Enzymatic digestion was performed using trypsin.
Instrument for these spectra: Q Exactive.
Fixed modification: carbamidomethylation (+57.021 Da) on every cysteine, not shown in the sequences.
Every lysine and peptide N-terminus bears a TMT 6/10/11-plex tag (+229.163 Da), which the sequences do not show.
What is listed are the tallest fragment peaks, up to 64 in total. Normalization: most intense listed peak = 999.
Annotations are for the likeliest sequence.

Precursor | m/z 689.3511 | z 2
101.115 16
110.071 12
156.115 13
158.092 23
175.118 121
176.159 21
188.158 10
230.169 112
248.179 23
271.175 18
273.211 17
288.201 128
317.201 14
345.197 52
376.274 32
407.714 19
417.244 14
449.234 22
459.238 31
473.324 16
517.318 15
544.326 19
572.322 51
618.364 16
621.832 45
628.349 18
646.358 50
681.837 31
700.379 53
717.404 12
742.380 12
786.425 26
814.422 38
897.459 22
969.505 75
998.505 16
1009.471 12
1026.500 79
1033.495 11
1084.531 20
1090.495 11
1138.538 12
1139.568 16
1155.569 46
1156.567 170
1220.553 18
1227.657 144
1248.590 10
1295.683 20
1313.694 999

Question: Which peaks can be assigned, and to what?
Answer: 158.092 (y1-NH3); 175.118 (y1); 230.169 (tag ion); 271.175 (y2-NH3); 288.201 (y2); 317.201 (a1); 345.197 (b1); 417.244 (y3); 459.238 (b3); 544.326 (a4); 572.322 (b4); 700.379 (b5); 742.380 (y6-CH4SO); 786.425 (a6); 814.422 (b6); 897.459 (b7-CH4SO); 969.505 (y9-CH4SO); 1026.500 (b8-CH4SO); 1033.495 (y9); 1090.495 (b8)

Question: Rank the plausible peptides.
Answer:
#1 DGGLQNM(ox)EIR: very strong, 99%

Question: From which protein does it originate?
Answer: Coatomer subunit delta (NEMVEDRAFT_v1g192736, A7SRJ1), residues 294 to 303 (not unique: other genes encoding it, 1).

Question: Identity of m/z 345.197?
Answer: It is b1 at m/z 345.197: the first residue (D), charge 1+.

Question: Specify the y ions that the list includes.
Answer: y1, y2, y3 and y9.